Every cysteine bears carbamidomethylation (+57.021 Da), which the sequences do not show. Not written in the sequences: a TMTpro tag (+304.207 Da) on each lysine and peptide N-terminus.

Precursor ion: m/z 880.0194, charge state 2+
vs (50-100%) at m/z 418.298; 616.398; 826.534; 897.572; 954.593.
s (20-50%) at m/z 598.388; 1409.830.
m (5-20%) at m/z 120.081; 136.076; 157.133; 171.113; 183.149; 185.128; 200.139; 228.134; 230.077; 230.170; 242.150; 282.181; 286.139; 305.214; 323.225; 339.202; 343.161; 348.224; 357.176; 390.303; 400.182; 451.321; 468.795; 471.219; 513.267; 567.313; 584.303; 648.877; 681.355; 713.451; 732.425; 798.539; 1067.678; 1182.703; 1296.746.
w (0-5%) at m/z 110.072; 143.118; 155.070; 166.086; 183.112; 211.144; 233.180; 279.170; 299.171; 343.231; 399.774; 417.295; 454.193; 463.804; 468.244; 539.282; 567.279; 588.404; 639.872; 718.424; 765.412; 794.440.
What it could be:
  LPTPIAGLDNIALF, 99%
Modifications: only the fixed ones | Molecular formula: C77[13C]7H136N16[15N]2O22 | Theoretical neutral mass: 1758.0252 Da | Mass error: -0.5 ppm | Share of listed intensity explained: 82% | Cleavages seen: 12 of 13 | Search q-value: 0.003 | From protein: LOW QUALITY PROTEIN: uncharacterized protein LOC103066558 (LOC103066558, A0A9F5IR96) | Residues: 43-56 | Protein's organism: Python bivittatus | Specificity: one end was not made by the enzyme
Peaks accounted for:
immonium F 120.08
int. GL-CO 143.12
int. IA-CO 157.13
y1 166.09
int. GL 171.11
int. PI-CO 183.15
int. IA 185.13
int. NI-CO 200.14
int. PI 211.14
int. NI 228.13
int. DN 230.08
int. IAG 242.15
y2 279.17
int. PIA 282.18
int. GLD 286.14
int. NIA 299.17
intact tag 305.21
int. PIAG 339.20
int. LDN 343.16
int. AGLD 357.18
a1 390.30
int. GLDN 400.18
b1 418.30
int. PIAGLD 567.31
a3 588.40
b3-H2O 598.39
b3 616.40
b4 713.45
a5 798.54
b5 826.53
b6 897.57
b7 954.59
b8 1067.68
b9 1182.70
b10 1296.75
b11 1409.83

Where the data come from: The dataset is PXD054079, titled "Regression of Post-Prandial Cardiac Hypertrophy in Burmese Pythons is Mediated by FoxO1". This one is from Python bivittatus. Sample conditions: material: heart ventricle tissue; mixed: pooled feeding timepoints (TMT multiplex). Proteolysis was carried out with trypsin. MS/MS acquired on Q Exactive HF-X. Fragments with a clear isotope pattern were recalculated as singly charged ions.